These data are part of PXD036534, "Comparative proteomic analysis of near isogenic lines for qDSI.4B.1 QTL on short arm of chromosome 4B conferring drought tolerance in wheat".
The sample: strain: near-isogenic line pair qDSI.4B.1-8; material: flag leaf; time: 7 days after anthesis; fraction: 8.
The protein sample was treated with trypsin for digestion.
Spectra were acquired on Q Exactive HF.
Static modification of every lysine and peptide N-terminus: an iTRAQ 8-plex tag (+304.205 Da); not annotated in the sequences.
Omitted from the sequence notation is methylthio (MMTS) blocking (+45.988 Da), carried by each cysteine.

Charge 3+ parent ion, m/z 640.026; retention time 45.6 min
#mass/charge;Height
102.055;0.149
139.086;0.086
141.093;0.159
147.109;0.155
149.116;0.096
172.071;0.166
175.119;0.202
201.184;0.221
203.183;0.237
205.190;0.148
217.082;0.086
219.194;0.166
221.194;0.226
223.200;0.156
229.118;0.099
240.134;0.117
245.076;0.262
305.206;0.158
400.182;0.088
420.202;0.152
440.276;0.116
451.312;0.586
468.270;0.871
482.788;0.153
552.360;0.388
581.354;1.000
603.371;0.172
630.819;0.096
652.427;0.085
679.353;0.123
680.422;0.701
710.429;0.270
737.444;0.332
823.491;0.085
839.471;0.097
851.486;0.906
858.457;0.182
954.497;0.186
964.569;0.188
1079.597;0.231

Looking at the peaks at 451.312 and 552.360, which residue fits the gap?
Here the gap is 101.048, a match for threonine (T) with its residue mass of 101.048.

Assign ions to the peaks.
102.055 immonium E | 172.071 GN internal | 217.082 DE-CO internal | 229.118 ID internal | 245.076 DE internal | 400.182 GNID internal | 440.276 a1 | 451.312 y1 | 468.270 b1 | 552.360 y2 | 581.354 b2 | 652.427 a3 | 680.422 b3 | 710.429 y4 | 737.444 b4 | 823.491 a5 | 839.471 y5 | 851.486 b5 | 954.497 y6 | 964.569 b6 | 1079.597 b7

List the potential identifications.
#1 YLVGNIDEASTK - confident

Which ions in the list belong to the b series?
b1, b2, b3, b4, b5, b6 and b7.